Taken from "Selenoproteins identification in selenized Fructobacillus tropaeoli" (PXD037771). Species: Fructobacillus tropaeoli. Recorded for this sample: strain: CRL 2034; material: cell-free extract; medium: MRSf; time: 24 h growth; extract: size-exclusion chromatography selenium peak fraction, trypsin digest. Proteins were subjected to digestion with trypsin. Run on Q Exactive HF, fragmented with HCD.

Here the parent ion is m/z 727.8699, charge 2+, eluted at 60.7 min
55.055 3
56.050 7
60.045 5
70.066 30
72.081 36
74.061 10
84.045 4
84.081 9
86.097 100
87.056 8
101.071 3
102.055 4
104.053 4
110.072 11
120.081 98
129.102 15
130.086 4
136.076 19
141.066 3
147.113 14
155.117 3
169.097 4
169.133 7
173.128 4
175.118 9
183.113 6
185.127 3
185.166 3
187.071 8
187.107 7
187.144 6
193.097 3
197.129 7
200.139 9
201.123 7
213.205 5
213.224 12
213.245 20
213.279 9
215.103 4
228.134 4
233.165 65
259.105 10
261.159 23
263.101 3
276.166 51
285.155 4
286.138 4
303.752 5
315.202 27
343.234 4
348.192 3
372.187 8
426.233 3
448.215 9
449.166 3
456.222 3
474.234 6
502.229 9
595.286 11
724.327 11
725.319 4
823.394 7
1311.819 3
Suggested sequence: FLSGNLVEFGDTR
Confidence in the match: confident
Chemical formula: C65H99N17O21; Matched intensity: 65%; Bond coverage: 8 of 12; Precursor neutral mass: 1453.725 Da; Order not shown by the fragments: F1-L2, G4-L6, G10-D11
Annotated peaks:
imm(S) 60.045
imm(V) 72.081
imm(T) 74.061
imm(E-H2O) 84.045
imm(L/I) 86.097
imm(N) 87.056
imm(E) 102.055
imm(F) 120.081
int LS-CO 173.128
y1 175.118
int LS-H2O 183.113
int NL-CO 200.139
int LS 201.123
int NL 228.134
a2 233.165
int SGN 259.105
b2 261.159
y2 276.166
int GNL 285.155
b3 348.192
int LSGN 372.187
y4 448.215
int EFGD 449.166
b5-NH3 502.229
y5 595.286
y6 724.327
y7 823.394